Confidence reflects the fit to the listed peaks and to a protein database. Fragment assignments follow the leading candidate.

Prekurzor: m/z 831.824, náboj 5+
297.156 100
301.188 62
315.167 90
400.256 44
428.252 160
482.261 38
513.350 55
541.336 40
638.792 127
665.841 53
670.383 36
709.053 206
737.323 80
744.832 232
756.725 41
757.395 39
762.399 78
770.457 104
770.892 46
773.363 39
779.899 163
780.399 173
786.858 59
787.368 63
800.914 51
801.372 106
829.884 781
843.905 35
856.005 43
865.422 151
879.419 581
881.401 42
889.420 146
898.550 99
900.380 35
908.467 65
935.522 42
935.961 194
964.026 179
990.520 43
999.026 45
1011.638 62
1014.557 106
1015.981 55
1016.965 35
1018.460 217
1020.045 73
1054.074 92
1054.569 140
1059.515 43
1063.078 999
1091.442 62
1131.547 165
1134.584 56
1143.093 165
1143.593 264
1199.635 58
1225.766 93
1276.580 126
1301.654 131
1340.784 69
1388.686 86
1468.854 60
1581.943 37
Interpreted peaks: 482.26 int PDLGV; 513.35 y4; 638.79 b12^2; 709.05 y18^3; 744.83 b14^2; 762.40 y19^3; 770.46 y6; 801.37 b15^2; 829.88 b16^2; 879.42 b17^2; 898.55 y7; 935.52 y15^2; 935.96 b18^2; 964.03 y16^2; 1011.64 y8; 1014.56 y17^2; 1015.98 b19^2; 1054.07 y18-H2O^2; 1054.57 y18-NH3^2; 1063.08 y18^2; 1134.58 y19-NH3^2; 1143.09 y19^2; 1143.59 y19^2 iso1; 1199.64 y20^2; 1225.77 y10; 1276.58 b12; 1340.78 y11; 1468.85 y12; 1581.94 y13
Ranking: {"[+57.0215]-KPPDAGGC[+57.0215]LHADPDLGVLC[+57.0215]PTGC[+57.0215]QLQDTLLKQERPIK": 0.35, "KPPDAGGC[+57.0215]LH[+57.0215]ADPDLGVLC[+57.0215]PTGC[+57.0215]QLQDTLLKQERPIK": 0.25}
Localization is not certain.
Precursor neutral mass: 4154.084 Da

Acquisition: This one is from Sus scrofa domesticus. Sample conditions: material: decellularized heart extracellular matrix hydrogel. Digestion of the proteins employed trypsin. The spectra come from Q Exactive HF, and fragmentation was by HCD.